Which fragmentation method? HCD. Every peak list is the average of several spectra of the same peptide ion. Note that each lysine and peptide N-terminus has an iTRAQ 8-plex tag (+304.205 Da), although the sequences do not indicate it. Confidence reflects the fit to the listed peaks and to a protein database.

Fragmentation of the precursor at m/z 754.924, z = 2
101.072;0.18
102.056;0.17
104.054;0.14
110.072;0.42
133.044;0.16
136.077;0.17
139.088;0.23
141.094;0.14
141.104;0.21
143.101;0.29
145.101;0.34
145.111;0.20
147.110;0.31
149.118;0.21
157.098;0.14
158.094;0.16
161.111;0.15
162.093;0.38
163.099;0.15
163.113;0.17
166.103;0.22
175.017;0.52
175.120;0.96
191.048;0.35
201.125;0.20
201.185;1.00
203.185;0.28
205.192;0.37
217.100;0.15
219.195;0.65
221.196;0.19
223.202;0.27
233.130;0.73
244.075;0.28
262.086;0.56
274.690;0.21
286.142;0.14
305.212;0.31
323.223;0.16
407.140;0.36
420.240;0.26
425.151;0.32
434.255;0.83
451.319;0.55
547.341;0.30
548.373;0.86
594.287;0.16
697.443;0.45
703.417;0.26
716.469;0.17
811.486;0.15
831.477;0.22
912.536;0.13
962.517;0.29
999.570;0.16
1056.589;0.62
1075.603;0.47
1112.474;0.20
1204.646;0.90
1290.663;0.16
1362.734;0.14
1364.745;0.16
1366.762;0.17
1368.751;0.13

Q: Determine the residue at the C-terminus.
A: Arginine, written R.

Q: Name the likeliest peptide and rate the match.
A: ELMQGSLASLR
How sure: confident

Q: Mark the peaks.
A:
ion	m/z
immonium Q	101.07
immonium E	102.06
immonium M	104.05
y1-NH3	158.09
y1	175.12
tag ion	305.21
b1	434.26
b2	547.34
y7	703.42
y8	831.48
y9	962.52
y10	1075.60